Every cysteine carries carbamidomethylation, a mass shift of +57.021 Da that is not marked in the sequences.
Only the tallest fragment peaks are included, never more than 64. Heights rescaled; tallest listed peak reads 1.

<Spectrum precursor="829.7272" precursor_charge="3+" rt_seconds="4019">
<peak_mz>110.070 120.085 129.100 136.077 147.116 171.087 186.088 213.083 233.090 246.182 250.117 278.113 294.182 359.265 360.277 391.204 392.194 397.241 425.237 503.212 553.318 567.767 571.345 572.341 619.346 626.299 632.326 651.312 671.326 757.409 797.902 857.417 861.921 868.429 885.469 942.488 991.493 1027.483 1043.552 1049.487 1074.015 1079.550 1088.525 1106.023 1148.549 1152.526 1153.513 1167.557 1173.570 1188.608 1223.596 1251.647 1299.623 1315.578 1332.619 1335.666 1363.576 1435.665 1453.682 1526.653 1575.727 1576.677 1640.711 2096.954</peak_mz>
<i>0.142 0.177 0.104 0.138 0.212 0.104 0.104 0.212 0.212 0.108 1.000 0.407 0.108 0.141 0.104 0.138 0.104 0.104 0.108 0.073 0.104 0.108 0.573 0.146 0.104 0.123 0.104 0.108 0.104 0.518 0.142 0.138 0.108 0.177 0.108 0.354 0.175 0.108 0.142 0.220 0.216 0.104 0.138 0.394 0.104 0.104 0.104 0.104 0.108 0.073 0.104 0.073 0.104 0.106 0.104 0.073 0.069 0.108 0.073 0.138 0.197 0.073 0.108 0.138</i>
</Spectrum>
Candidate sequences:
- NYIDM(+15.99)IERTYETGQGEPDLVK	confident, 99%
PTMs: oxidation on M5; Error: -1.5 ppm; Intensity explained: 45%; Cleavages seen: 12 of 20
Fragment annotation: 250.117: a2, 571.345: y5, 757.409: y7, 278.113: b2, 942.488: y9, 868.429: y8-NH3, 991.493: y17++, 1043.552: y10, 359.265: y3, 136.077: Imm-Y, 391.204: b3, 2096.954: y18, 246.182: y2, 425.237: int. PDLV, 567.767: b9-H2O++, 885.469: y8, 1315.578: b10, 186.088: int. GQ, 1152.526: b9, 1335.666: y12

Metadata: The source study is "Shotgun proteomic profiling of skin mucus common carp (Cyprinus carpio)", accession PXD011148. The analysed material came from Cyprinus carpio. The sample: material: skin mucus; treatment: Ichthyophthirius multifiliis exposure by cohabitation; time: 9 days post-exposure; group: exposed 9 days. The digestion used trypsin. Data acquired on TripleTOF 5600.